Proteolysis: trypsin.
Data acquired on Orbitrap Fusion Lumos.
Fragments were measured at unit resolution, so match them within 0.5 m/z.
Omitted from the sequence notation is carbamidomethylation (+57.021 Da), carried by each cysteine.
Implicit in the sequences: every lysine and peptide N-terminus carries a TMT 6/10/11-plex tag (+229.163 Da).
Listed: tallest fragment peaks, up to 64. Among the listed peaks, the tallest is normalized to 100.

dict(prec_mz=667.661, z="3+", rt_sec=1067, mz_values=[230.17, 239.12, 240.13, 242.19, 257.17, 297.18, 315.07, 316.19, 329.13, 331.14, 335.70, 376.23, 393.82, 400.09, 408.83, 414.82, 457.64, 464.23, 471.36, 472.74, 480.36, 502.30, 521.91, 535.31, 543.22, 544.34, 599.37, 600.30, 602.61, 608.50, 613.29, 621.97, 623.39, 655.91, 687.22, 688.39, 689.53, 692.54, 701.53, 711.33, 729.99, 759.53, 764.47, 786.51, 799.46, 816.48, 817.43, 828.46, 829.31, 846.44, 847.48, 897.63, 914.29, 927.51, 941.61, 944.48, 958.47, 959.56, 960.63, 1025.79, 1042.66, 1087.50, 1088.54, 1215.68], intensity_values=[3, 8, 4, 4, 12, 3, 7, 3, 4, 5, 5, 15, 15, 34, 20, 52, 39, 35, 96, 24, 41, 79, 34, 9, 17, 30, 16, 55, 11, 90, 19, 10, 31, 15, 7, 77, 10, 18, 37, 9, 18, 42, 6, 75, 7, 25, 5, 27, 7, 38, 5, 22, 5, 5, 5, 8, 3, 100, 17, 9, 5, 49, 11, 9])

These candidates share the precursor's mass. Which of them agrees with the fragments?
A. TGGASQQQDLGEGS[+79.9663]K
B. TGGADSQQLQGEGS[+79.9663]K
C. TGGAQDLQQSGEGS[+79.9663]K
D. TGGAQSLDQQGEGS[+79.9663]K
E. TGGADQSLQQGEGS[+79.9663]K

The answer is E. Per candidate, the matched b and y ions number 7 for A, 11 for B, 9 for C, 13 for D and 16 for E.

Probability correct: 99%
Peaks accounted for:
y1+	376.23
y2+	543.22
y3+	600.30
y5+	786.51
y5++	393.82
y6+	914.29
y7+	1042.66
y7++	521.91
y9++	621.97
b1+	331.14
b6+	759.53
b7+	846.44
b8+	959.56
b8++	480.36
b9+	1087.50
b9++	544.34
b10+	1215.68
b10++	608.50
b12++	701.53
y3-H3PO4+	502.30
y4-H2O+	711.33
y5-H3PO4+	688.39
y6-H3PO4+	816.48
y6-H3PO4++	408.83
y7-H3PO4+	944.48
y7-H3PO4++	472.74
b7-H2O+	828.46
b7-H2O++	414.82
b8-H2O+	941.61
b8-H2O++	471.36
b9-H2O++	535.31
b10-H2O++	599.37
b12-H2O++	692.54
b14-H3PO4++	764.47
b13++ or y12-H3PO4++	729.99
y5-H3PO4+ isotope	689.53
y6-H3PO4+ isotope	817.43
b7-H2O+ isotope	829.31
b7+ isotope	847.48
b8+ isotope	960.63
b9+ isotope	1088.54